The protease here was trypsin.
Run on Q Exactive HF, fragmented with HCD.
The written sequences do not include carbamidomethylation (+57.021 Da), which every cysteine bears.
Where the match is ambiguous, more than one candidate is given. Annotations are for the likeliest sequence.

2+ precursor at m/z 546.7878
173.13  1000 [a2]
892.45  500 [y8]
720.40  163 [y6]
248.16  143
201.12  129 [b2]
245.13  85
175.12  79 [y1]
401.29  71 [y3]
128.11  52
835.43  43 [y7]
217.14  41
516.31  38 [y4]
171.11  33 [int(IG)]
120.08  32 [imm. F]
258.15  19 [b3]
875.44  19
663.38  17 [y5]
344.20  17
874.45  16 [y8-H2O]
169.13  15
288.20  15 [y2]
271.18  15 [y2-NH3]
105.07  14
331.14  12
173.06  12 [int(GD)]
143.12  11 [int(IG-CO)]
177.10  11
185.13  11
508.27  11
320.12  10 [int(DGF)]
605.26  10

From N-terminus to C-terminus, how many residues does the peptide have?
Residue count: 10.

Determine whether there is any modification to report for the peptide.
The answer is no.

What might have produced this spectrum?
SIGDGFDLIR
Confidence: secure, 99%

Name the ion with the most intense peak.
The peak at m/z 173.13 comes from a2, that is, the first 2 residues (SI), charge 1+, minus CO.

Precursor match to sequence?
That is an error of -0.1 ppm, since the calculated m/z is 546.7878.

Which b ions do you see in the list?
b2 and b3.